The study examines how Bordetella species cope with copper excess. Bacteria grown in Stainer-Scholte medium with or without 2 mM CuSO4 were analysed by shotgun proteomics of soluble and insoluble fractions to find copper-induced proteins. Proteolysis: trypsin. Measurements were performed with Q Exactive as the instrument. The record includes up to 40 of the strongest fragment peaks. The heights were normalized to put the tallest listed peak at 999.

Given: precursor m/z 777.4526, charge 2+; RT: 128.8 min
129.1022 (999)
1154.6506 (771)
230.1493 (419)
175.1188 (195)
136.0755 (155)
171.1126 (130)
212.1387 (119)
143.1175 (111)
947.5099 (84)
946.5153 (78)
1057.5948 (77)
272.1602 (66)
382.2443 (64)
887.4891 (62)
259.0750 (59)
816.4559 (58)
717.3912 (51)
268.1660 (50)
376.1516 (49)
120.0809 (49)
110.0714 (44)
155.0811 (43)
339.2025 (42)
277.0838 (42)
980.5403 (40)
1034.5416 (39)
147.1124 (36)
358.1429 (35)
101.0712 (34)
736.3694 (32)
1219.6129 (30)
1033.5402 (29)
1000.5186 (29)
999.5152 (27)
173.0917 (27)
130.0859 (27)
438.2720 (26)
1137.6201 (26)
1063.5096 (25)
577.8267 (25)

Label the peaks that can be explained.
m/z 101.0712: Q immonium
m/z 143.1175: a2
m/z 171.1126: b2
m/z 175.1188: y1
m/z 268.1660: internal PGL
m/z 272.1602: b3
m/z 339.2025: internal PGLA
m/z 382.2443: b4-H2O
m/z 438.2720: internal PGLAV
m/z 577.8267: y11^2+
m/z 717.3912: y6
m/z 816.4559: y7
m/z 887.4891: y8
m/z 1057.5948: y10
m/z 1137.6201: y11-NH3
m/z 1154.6506: y11

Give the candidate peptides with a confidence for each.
{"GLTKPGLAVSQVIDR": 0.99}